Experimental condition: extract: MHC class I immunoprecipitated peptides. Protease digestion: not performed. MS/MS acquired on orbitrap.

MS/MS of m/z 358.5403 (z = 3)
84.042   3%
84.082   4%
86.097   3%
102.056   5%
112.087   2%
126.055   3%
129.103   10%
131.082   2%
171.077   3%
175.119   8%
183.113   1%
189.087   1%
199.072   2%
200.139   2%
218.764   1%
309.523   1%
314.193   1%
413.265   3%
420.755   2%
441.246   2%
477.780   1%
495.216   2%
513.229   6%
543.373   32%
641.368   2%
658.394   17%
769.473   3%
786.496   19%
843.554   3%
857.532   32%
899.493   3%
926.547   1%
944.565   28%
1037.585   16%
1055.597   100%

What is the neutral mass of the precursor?
The expression (m/z − 1.00728) × 3 evaluates to 1072.599 Da.

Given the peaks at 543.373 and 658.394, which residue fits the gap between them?
The residue matching the gap of 115.021 is aspartate (D), residue mass 115.027.

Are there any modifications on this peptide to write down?
None.

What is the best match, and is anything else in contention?
- ESAKDLVRR (0.99)

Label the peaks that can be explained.
* 84.082 = K-NH3 immonium
* 86.097 = L/I immonium
* 102.056 = a1
* 112.087 = R-NH3 immonium
* 175.119 = y1
* 189.087 = a2
* 199.072 = b2-H2O
* 200.139 = AK internal
* 314.193 = y2-NH3
* 413.265 = y3-NH3
* 420.755 = y7-NH3++
* 441.246 = b8-H2O++
* 513.229 = b5-H2O
* 543.373 = y4
* 641.368 = y5-NH3
* 658.394 = y5
* 769.473 = y6-NH3
* 786.496 = y6
* 857.532 = y7
* 899.493 = b8
* 926.547 = y8-H2O
* 944.565 = y8

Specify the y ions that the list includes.
y1, y4, y5, y6, y7 and y8.

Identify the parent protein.
Peripheral plasma membrane protein CASK (CASK, O14936), residues 247 to 255.

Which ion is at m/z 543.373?
The peak at m/z 543.373 is the ion y4, which here means the last 4 residues (LVRR), charge 1+.

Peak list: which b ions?
b8.